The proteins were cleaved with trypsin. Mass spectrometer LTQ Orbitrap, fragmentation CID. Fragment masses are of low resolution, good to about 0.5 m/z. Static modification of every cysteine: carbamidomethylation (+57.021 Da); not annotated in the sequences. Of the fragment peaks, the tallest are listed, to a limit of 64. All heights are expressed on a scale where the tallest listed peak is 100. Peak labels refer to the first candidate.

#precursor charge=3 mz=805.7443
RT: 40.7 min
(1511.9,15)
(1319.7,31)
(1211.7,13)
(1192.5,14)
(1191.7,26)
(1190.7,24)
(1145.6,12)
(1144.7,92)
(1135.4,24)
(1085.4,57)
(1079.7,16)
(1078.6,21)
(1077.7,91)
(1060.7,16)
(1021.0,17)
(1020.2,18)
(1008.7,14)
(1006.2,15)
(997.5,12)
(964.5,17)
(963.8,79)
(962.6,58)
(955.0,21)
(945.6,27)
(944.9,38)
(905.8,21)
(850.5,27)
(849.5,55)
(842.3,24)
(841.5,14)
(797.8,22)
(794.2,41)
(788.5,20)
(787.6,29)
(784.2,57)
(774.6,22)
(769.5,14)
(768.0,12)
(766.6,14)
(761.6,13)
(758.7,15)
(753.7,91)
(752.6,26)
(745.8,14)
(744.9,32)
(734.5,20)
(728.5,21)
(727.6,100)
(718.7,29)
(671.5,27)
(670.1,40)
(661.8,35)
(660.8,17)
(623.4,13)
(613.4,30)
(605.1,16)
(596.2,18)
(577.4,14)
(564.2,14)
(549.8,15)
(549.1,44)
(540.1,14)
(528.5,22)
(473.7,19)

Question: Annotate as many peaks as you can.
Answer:
m/z 727.6: b14++
m/z 1077.7: y9+
m/z 963.8: b18++
m/z 962.6: y8+
m/z 784.2: b15++
m/z 849.5: y7+
m/z 549.1: b11++
m/z 670.1: b13++
m/z 944.9: y17++
m/z 1319.7: y11+
m/z 613.4: b12++
m/z 850.5: y7+ isotope
m/z 945.6: y8-NH3+
m/z 752.6: y13-H2O++
m/z 1135.4: b21++ or y21-H2O++
m/z 1190.7: y10+
m/z 528.5: b5+
m/z 1078.6: y9+ isotope
m/z 734.5: y6+
m/z 1020.2: b19++
m/z 660.8: y11++
m/z 841.5: b16++
m/z 1008.7: y18++
m/z 761.6: y13++

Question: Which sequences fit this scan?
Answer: KGTIKPPTASDELDIDEDLETK (0.99)

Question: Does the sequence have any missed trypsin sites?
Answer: Missed cleavages: 1; C-terminal to K1.

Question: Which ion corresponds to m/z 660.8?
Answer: m/z 660.8 is assigned as y11++, that is, the last 11 residues (ELDIDEDLETK), charge 2+.